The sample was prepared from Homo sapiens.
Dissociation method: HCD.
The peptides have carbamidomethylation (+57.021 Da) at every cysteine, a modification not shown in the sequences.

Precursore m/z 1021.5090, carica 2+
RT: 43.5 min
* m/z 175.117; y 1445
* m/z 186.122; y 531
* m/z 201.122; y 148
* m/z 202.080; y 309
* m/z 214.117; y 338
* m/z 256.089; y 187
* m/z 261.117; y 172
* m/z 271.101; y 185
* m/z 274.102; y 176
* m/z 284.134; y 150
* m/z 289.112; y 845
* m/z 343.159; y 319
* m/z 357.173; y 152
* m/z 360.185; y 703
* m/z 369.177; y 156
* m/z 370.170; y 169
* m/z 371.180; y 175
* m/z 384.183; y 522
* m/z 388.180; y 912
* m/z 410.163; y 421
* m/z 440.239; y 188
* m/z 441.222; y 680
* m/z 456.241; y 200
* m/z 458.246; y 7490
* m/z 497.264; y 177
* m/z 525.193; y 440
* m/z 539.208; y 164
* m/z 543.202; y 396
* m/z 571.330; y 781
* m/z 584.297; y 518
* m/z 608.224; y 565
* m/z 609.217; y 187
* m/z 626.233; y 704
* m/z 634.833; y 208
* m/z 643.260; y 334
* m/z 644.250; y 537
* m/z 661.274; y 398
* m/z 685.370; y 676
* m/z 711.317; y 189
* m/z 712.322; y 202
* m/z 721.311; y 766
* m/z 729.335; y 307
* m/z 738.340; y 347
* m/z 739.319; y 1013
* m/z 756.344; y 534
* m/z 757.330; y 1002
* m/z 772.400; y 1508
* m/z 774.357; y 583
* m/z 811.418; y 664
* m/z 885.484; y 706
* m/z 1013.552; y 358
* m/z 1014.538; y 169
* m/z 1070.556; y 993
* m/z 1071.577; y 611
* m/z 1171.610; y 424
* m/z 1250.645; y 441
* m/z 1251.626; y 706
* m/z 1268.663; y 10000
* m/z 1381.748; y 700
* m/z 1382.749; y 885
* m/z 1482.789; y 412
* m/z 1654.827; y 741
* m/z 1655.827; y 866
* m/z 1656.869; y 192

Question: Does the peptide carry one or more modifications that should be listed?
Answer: None.

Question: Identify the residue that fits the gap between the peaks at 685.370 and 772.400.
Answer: Gap of 87.030 observed, consistent with residue mass 87.032 for serine (S).

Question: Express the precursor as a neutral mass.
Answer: First m/z − 1.00728, then × 2: 2041.003 Da.

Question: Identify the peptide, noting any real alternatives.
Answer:
- SSNVGDTLPTGQLSNIPWR	confident

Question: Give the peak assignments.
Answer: 175.117 [y1 +R], 458.246 [y3 +PW], 571.330 [y4 +I], 685.370 [y5 +N], 772.400 [y6 +S], 885.484 [y7 +L], 1013.552 [y8 +Q], 1070.556 [y9 +G], 1171.610 [y10 +T], 1268.663 [y11 +P], 634.833 [y11(2+)], 1381.748 [y12 +L], 1482.789 [y13 +T], 1654.827 [y15 +GD], 289.112 [b3 +SSN], 388.180 [b4 +V], 661.274 [b7 +GDT], 774.357 [b8 +L], 440.239 [y3-H2O], 441.222 [y3-NH3], 1250.645 [y11-H2O], 1251.626 [y11-NH3], 271.101 [b3-H2O], 370.170 [b4-H2O], 543.202 [b6-NH3], 643.260 [b7-H2O], 644.250 [b7-NH3], 756.344 [b8-H2O], 757.330 [b8-NH3], 261.117 [a3], 360.185 [a4], 186.122 [internal NV-CO], 201.122 [internal LS], 202.080 [internal SN], 214.117 [internal NV], 256.089 [internal GDT-H2O], 274.102 [internal GDT], 284.134 [internal PW], 384.183 [internal PTGQ], 497.264 [internal PTGQL], 584.297 [internal PTGQLS], 1382.749 [y12 iso1], 1655.827 [y15 iso1]

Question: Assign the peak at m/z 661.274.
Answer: That's b7 at m/z 661.274, in other words the first 7 residues (SSNVGDT), charge 1+.

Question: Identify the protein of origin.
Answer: AP-3 complex subunit mu-1 (AP3M1, Q9Y2T2), residues 150 to 168.